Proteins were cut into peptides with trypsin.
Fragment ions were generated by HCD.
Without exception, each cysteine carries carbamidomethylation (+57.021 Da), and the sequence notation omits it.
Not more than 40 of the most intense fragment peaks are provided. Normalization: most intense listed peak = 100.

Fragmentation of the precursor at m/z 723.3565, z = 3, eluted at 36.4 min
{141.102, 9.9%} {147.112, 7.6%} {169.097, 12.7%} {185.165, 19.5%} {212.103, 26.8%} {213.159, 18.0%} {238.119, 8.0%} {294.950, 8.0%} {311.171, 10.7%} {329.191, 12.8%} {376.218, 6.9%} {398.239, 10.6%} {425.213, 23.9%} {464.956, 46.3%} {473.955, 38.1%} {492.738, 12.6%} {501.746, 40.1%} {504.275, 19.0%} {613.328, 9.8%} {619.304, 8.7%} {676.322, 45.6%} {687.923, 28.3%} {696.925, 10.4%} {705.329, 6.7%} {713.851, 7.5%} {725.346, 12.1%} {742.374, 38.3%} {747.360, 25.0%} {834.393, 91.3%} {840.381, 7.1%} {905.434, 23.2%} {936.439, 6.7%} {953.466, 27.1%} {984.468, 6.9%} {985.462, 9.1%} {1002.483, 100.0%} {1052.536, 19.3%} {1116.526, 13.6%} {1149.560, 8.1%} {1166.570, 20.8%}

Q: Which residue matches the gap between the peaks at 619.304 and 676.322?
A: The difference is 57.018, which corresponds to glycine (G), residue mass 57.021.

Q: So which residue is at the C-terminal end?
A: That is lysine (K).

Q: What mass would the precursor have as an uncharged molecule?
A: 2167.048 Da, i.e. (m/z − 1.00728) × 3.

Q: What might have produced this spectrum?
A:
1) VLGQSQEPNVNPASAGN(+0.98)QTQK (95%)

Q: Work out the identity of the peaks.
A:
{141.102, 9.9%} [int PA-CO] {147.112, 7.6%} [y1] {169.097, 12.7%} [int PA] {185.165, 19.5%} [a2] {212.103, 26.8%} [int PN] {213.159, 18.0%} [b2] {238.119, 8.0%} [?] {294.950, 8.0%} [?] {311.171, 10.7%} [int PNV] {329.191, 12.8%} [?] {376.218, 6.9%} [y3] {398.239, 10.6%} [b4] {425.213, 23.9%} [int PNVN] {464.956, 46.3%} [?] {473.955, 38.1%} [?] {492.738, 12.6%} [y10-H2O 2+] {501.746, 40.1%} [y10 2+] {504.275, 19.0%} [y4] {613.328, 9.8%} [b6] {619.304, 8.7%} [y5] {676.322, 45.6%} [y6] {687.923, 28.3%} [?] {696.925, 10.4%} [?] {705.329, 6.7%} [y14-NH3 2+] {713.851, 7.5%} [y14 2+] {725.346, 12.1%} [b7-NH3] {742.374, 38.3%} [b7] {747.360, 25.0%} [y7] {834.393, 91.3%} [y8] {840.381, 7.1%} [?] {905.434, 23.2%} [y9] {936.439, 6.7%} [b9-NH3] {953.466, 27.1%} [b9] {984.468, 6.9%} [y10-H2O] {985.462, 9.1%} [y10-NH3] {1002.483, 100.0%} [y10] {1052.536, 19.3%} [b10] {1116.526, 13.6%} [y11] {1149.560, 8.1%} [b11-NH3] {1166.570, 20.8%} [b11]